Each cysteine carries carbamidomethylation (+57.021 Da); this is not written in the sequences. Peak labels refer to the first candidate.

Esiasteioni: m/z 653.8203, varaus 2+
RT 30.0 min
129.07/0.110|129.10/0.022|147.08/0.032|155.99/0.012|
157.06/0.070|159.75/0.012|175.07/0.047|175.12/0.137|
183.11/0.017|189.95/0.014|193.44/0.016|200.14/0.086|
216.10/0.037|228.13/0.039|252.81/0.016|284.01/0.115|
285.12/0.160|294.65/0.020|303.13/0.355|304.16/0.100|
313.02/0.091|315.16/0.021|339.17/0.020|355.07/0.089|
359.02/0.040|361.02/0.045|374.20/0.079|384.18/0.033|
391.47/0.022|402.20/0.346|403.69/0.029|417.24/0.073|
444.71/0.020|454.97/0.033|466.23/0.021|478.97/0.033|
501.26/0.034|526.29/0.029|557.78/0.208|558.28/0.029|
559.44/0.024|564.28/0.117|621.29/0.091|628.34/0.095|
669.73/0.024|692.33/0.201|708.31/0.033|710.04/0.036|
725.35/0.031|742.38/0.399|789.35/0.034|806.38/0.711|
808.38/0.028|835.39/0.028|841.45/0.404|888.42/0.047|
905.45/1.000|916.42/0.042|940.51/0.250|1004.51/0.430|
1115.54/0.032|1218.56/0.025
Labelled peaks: 175.12 [y1 +R], 304.16 [y2 +E], 417.24 [y3 +L], 564.28 [y4 +M[+15.9949]], 692.33 [y5 +Q], 806.38 [y6 +N], 403.69 [y6^2], 905.45 [y7 +V], 1004.51 [y8 +V], 175.07 [b2 +SS], 303.13 [b3 +Q], 402.20 [b4 +V], 501.26 [b5 +V], 628.34 [y5-CH4SO], 742.38 [y6-CH4SO], 789.35 [y6-NH3], 841.45 [y7-CH4SO], 888.42 [y7-NH3], 444.71 [y7-NH3^2], 940.51 [y8-CH4SO], 1115.54 [y9-NH3], 557.78 [y9-H2O^2], 558.28 [y9-NH3^2], 157.06 [b2-H2O], 285.12 [b3-H2O], 384.18 [b4-H2O], 725.35 [b7-H2O], 147.08 [a2], 374.20 [a4], 200.14 [internal QV-CO], 216.10 [internal SQ], 228.13 [internal QV], 315.16 [internal SQV]
Best candidate: SSQVVNQM[+15.9949]LER, almost certain
Source protein: Aldehyde dehydrogenase family 3 member B2 (ALDH3B2, P48448)
Species: Homo sapiens
Observed mass: 1305.626 Da

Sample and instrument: Source species: Homo sapiens. Which fragmentation method? HCD.